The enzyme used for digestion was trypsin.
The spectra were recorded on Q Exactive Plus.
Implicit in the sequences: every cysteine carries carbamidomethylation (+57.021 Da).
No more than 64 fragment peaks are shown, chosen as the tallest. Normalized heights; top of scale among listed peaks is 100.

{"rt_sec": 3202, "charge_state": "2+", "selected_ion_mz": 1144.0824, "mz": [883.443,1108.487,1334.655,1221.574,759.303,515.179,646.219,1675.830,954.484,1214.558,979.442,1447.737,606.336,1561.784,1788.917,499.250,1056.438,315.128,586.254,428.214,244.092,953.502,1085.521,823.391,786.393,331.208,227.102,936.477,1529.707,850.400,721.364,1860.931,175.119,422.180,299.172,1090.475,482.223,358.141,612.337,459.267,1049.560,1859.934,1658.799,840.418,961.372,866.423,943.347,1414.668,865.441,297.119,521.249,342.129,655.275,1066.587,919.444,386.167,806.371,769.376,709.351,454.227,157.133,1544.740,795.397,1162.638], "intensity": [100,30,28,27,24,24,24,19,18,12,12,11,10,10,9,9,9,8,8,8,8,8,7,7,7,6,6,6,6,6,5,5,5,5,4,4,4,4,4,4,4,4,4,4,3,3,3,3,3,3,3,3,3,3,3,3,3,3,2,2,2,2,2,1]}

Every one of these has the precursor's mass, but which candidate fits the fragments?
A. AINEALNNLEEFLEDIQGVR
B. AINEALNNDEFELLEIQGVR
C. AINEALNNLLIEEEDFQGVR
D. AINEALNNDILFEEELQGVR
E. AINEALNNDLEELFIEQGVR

Choice C (AINEALNNLLIEEEDFQGVR).

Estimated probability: 99%
Assigned peaks: y1 (175.119), y3 (331.208), y4 (459.267), y5 (606.336), y6 (721.364), y7 (850.400), y8 (979.442), y9 (1108.487), y10 (1221.574), y11 (1334.655), y12 (1447.737), y13 (1561.784), y14 (1675.830), y15 (1788.917), y16 (1859.934), b3 (299.172), b4 (428.214), b5 (499.250), b6 (612.337), b8 (840.418), b9 (953.502), b10 (1066.587), y9-H2O (1090.475), y13-NH3 (1544.740), y14-NH3 (1658.799), b5-NH3 (482.223), b7-NH3 (709.351), b8-NH3 (823.391), b9-NH3 (936.477), b10-NH3 (1049.560), b11-NH3 (1162.638), a2 (157.133), int. NE (244.092), int. NEA-H2O (297.119), int. NEA (315.128), y16 isotope (1860.931)